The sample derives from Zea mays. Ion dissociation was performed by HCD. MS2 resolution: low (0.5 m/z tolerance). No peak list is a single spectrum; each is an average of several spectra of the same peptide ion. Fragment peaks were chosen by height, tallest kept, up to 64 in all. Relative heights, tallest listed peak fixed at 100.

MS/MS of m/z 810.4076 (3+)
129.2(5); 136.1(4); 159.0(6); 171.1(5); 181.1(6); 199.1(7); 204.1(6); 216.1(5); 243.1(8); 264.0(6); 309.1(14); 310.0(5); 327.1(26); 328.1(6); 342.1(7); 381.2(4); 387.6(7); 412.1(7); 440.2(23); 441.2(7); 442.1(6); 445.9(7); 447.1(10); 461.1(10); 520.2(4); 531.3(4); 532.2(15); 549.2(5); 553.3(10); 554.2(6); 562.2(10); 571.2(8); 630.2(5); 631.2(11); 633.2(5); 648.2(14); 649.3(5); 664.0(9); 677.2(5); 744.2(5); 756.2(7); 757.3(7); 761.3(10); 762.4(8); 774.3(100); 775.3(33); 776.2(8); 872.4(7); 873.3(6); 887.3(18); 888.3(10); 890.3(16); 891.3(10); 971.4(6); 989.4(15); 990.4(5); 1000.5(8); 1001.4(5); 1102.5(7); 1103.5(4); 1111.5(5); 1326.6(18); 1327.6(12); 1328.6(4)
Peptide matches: {"QYADAVIEVLPTQ(+0.98)LIPDDNEGK": 0.99}
Modifications: deamidation on Q13; Intensity explained: 58%; Bond coverage: 13 of 21; Residues whose order the peaks leave open: Q1-A5, P11-Q13, N19-E20, G21-K22
Peak identities:
136.1: Imm-Y
204.1: y2
264.0: a2
387.6: y7^2+
447.1: y4
461.1: b4-NH3
531.3: b5-H2O
532.2: b5-NH3
549.2: b5
562.2: y5
630.2: b6-H2O
631.2: b6-NH3
648.2: b6
649.3: b6 13C
677.2: y6
744.2: b7-NH3
756.2: y7-H2O
761.3: b7
774.3: y7
775.3: y7 13C
872.4: b8-H2O
887.3: y8
888.3: y8 13C
890.3: b8
971.4: b9-H2O
989.4: b9
990.4: b9 13C
1000.5: y9
1001.4: y9 13C
1102.5: b10
1103.5: b10 13C
1111.5: y10-H2O